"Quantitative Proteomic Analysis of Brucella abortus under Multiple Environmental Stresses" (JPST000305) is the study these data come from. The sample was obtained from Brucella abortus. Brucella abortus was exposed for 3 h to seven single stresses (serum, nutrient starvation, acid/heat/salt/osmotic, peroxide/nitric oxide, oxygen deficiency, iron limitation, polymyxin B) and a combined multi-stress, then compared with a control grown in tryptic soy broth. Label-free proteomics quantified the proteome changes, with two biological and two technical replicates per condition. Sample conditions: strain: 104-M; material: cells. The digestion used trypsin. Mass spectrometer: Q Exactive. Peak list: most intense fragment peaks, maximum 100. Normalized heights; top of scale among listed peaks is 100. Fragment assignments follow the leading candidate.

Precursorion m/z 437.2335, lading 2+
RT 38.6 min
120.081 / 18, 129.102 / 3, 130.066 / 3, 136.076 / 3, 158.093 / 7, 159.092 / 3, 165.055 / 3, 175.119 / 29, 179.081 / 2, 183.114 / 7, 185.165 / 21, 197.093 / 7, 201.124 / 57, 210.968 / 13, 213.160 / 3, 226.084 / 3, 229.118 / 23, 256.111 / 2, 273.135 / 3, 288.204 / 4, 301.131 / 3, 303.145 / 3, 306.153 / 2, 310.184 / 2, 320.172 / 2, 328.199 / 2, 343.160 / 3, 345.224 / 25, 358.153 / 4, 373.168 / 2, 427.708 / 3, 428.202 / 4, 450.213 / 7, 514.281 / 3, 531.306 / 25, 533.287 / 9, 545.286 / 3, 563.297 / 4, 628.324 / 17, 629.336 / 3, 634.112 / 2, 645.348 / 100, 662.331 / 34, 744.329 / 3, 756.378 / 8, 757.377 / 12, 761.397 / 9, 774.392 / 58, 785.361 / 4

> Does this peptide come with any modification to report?
No modification to report.

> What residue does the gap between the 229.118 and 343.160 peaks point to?
Gap 114.042: asparagine (N), residue mass 114.043.

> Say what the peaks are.
175.12 (y1 +R) | 288.20 (y2 +L) | 345.22 (y3 +G) | 531.31 (y4 +W) | 645.35 (y5 +N) | 774.39 (y6 +E) | 229.12 (b2 +VE) | 343.16 (b3 +N) | 158.09 (y1-17) | 328.20 (y3-17) | 514.28 (y4-17) | 628.32 (y5-17) | 756.38 (y6-18) | 201.12 (a2) | 273.14 (int NW-28) | 301.13 (int NW) | 358.15 (int NWG) | 159.09 (imm(W))

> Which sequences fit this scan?
VENWGLR [0.99]

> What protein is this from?
Small ribosomal subunit protein bS6 (rpsF, Q57ER2), residues 40 to 46.

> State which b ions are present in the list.
b2 and b3.

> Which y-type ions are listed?
y1, y2, y3, y4, y5 and y6.

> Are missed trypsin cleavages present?
None were missed.